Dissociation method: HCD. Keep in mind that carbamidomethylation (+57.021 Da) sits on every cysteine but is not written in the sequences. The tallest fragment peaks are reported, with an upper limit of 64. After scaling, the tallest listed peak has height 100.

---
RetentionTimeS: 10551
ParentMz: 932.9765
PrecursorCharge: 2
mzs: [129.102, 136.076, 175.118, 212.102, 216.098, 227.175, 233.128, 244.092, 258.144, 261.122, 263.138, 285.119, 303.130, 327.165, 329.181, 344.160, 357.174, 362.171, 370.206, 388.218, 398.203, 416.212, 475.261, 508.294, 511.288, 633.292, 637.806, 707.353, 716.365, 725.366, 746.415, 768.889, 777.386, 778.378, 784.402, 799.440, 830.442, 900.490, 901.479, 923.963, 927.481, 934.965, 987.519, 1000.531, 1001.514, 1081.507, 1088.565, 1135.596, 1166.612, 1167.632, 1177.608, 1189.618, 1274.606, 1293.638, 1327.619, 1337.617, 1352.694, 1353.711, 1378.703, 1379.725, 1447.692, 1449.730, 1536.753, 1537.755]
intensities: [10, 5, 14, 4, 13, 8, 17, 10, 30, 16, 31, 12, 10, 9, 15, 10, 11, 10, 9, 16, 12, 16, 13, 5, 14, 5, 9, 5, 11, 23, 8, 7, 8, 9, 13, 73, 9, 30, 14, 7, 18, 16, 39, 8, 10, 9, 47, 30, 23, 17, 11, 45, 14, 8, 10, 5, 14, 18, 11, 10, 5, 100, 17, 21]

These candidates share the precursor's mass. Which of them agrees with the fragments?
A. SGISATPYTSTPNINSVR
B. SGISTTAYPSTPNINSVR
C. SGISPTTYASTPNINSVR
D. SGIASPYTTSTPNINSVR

Selected: D, SGIASPYTTSTPNINSVR. b and y ions that find a matching peak: 11 for A, 6 for B, 6 for C and 16 for D.

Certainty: 0.99
Marked peaks:
175.118: y1
475.261: y4
799.440: y7
900.490: y8
987.519: y9
1088.565: y10
1189.618: y11
1352.694: y12
1449.730: y13
725.366: y13++
1536.753: y14
768.889: y14++
258.144: b3
329.181: b4
416.212: b5
777.386: b8
716.365: y13-H2O++
398.203: b5-H2O
388.218: a5
923.963: parent-H2O++
212.102: int. PN
233.128: int. PY-CO
261.122: int. PY
344.160: int. PYT-H2O
362.171: int. PYT
136.076: imm Y
1537.755: y14 iso1